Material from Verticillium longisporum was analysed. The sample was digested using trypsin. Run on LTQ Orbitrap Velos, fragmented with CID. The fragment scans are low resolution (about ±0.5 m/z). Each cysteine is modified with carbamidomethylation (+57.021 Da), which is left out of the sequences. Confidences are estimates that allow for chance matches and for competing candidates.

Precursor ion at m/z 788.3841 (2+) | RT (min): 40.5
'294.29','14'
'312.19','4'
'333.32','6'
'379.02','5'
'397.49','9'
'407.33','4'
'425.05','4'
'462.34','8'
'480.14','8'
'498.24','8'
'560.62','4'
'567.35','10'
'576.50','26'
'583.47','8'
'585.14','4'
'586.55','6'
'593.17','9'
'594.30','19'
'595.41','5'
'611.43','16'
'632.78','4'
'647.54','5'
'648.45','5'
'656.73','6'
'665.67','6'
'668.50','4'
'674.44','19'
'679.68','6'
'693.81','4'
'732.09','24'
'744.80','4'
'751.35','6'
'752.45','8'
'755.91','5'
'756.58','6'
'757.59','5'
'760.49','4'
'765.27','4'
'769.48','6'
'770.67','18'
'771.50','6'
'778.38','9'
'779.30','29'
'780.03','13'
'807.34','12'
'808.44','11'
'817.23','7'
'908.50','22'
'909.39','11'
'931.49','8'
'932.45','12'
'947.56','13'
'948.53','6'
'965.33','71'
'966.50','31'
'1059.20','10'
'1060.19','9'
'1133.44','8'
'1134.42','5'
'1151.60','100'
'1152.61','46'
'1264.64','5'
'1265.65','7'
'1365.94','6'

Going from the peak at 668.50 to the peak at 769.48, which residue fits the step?
The interval measures 100.98 and matches threonine (T), residue mass 101.05.

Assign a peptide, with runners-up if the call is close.
LPTIWGTCANEGTR
Assignment confidence: 99%

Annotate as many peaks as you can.
ion	m/z
b3-H2O	294.29
b3	312.19
y3	333.32
a4	397.49
b4-H2O	407.33
y4	462.34
y10-H2O++	567.35
y5 or y10++	576.50
a5	583.47
b5	611.43
y6	647.54
b6	668.50
y12-H2O++	674.44
y13++	732.09
b7-H2O	751.35
b7	769.48
precursor-H2O++	779.30
y7	807.34
y8	908.50
y8 13C	909.39
y9-H2O	947.56
y9	965.33
y9 13C	966.50
y10-H2O	1133.44
y10-H2O 13C	1134.42
y10	1151.60
y10 13C	1152.61
y11	1264.64

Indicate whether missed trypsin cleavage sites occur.
No site was missed.

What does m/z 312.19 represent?
Identity of m/z 312.19: b3 - the first 3 residues (LPT), charge 1+.